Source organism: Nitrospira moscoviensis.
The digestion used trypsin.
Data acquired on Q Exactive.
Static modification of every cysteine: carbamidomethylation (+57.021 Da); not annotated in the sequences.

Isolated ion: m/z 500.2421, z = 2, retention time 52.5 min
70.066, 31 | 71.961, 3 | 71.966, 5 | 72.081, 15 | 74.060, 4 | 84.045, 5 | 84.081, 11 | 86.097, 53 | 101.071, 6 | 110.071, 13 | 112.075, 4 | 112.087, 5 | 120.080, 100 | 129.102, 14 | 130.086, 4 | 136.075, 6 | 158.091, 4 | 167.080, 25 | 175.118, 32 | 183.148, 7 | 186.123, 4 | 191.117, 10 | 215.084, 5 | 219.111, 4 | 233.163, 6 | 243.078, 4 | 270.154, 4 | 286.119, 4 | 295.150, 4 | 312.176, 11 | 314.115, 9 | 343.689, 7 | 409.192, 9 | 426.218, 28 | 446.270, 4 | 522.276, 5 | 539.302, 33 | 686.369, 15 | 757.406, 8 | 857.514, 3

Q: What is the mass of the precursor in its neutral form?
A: The value is 998.470 Da, the product of (m/z − 1.00728) and 2.

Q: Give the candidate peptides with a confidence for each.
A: {"(-17.03)-QMAFLNHR": "secure"}

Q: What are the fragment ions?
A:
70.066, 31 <?> | 71.961, 3 <?> | 71.966, 5 <?> | 72.081, 15 <?> | 74.060, 4 <?> | 84.045, 5 <a_1> | 84.081, 11 <?> | 86.097, 53 <immonium L/I> | 101.071, 6 <immonium Q> | 110.071, 13 <immonium H> | 112.075, 4 <?> | 112.087, 5 <immonium R-NH3> | 120.080, 100 <immonium F> | 129.102, 14 <?> | 130.086, 4 <?> | 136.075, 6 <?> | 158.091, 4 <y_1-NH3> | 167.080, 25 <?> | 175.118, 32 <y_1> | 183.148, 7 <?> | 186.123, 4 <?> | 191.117, 10 <int(AF-CO)> | 215.084, 5 <a_2> | 219.111, 4 <int(AF)> | 233.163, 6 <?> | 243.078, 4 <b_2> | 270.154, 4 <y_4++> | 286.119, 4 <a_3> | 295.150, 4 <y_2-NH3> | 312.176, 11 <y_2> | 314.115, 9 <b_3> | 343.689, 7 <y_5++> | 409.192, 9 <y_3-NH3> | 426.218, 28 <y_3> | 446.270, 4 <?> | 522.276, 5 <y_4-NH3> | 539.302, 33 <y_4> | 686.369, 15 <y_5> | 757.406, 8 <y_6> | 857.514, 3 <?>

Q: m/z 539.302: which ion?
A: The signal at m/z 539.302 corresponds to y_4, namely the last 4 residues (LNHR), charge 1+.

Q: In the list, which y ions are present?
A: y1, y2, y3, y4, y5 and y6.